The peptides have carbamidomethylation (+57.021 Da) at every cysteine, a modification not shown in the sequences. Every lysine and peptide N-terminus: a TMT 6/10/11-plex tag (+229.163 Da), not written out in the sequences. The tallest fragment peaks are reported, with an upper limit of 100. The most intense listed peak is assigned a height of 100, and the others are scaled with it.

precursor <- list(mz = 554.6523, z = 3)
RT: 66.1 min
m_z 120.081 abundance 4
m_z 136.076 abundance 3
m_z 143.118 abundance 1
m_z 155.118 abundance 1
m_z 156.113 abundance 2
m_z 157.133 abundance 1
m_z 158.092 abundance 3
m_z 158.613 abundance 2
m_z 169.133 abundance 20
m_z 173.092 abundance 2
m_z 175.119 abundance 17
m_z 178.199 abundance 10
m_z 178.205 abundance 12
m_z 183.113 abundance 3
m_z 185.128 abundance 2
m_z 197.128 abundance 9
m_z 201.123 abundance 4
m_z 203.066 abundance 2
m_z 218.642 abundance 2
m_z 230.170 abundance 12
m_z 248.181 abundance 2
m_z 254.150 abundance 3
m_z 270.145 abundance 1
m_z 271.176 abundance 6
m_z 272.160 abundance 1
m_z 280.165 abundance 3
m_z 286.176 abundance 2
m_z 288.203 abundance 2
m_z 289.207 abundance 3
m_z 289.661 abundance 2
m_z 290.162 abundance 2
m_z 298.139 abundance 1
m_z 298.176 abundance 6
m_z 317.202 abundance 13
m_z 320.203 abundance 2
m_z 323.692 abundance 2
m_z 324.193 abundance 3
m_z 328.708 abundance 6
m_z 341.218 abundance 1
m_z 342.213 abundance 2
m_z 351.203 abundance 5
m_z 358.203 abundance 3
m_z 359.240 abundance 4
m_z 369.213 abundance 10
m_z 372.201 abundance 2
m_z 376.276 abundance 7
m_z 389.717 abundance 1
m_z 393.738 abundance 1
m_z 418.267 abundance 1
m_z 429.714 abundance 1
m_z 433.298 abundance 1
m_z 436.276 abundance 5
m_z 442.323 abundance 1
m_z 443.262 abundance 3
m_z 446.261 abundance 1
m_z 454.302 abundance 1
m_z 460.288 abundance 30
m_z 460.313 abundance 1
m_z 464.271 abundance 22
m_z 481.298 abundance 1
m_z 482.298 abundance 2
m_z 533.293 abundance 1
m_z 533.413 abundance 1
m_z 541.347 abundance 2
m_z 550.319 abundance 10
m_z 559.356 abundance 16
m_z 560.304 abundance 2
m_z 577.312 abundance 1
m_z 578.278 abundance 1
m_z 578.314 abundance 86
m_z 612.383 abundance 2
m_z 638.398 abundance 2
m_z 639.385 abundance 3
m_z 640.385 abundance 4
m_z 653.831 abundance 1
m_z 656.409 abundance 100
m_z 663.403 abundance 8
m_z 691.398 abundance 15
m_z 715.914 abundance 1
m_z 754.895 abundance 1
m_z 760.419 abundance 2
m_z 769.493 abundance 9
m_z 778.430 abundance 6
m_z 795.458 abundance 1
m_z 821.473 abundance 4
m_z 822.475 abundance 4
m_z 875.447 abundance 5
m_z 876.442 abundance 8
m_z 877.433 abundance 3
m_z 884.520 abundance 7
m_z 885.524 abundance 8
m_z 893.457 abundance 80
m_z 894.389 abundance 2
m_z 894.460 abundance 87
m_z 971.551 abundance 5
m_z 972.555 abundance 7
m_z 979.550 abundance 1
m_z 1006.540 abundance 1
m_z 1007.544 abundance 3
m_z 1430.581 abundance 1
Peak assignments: y1 = 175.119, y2 = 288.203, y3 = 359.240, y4 = 460.288, y5 = 559.356, y6 = 656.409, y6^2 = 328.708, y7 = 769.493, y8 = 884.520, y9 = 971.551, b1 = 317.202, b2 = 464.271, b3 = 578.314, b4 = 691.398, b5 = 778.430, b6 = 893.457, b7 = 1006.540, y1-NH3 = 158.092, y2-NH3 = 271.176, y3-NH3 = 342.213, y4-NH3 = 443.262, y5-H2O = 541.347, y6-H2O = 638.398, y6-NH3 = 639.385, b2-H2O = 446.261, b3-H2O = 560.304, b5-H2O = 760.419, b6-H2O = 875.447, a1 = 289.207, a2 = 436.276, a3 = 550.319, a4 = 663.403, int. AI-CO = 157.133, int. PV-CO = 169.133, int. TA = 173.092, int. IS-H2O = 183.113, int. AI = 185.128, int. PV = 197.128, int. IS = 201.123, int. SD = 203.066, int. VTA-H2O = 254.150, int. VTA = 272.160, int. PVT-H2O = 280.165, int. TAI = 286.176, int. PVT = 298.176, int. PVTA = 369.213, int. PVTAI = 482.298, imm F = 120.081, intact tag = 230.170, b6+i = 894.460
Proposed peptides:
1. SFNISDIPVTAIR (0.99)
Modifications: only the fixed ones | Mass error: -0.0 ppm | Share of listed intensity explained: 83% | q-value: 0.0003 | From protein: Dimethylglycine dehydrogenase, mitochondrial (Dmgdh, Q9DBT9) | Location: 654-666 | Organism: Mus musculus | Measured neutral mass: 1660.935 Da

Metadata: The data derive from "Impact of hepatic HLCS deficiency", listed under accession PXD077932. Biological source: Mus musculus. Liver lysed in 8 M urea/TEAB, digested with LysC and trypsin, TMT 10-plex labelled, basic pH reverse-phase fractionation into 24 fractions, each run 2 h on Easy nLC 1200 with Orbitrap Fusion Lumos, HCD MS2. Experimental condition: run type: fraction series; material: liver; genotype: Hlcs floxed; time: 24 h fasted; tmt mix: eGFP-injected control and iCre-injected Hlcs liver knockout; fraction: 9. Digestion enzyme: trypsin. Mass spectrometer: Orbitrap Fusion Lumos. Fragmentation method: HCD.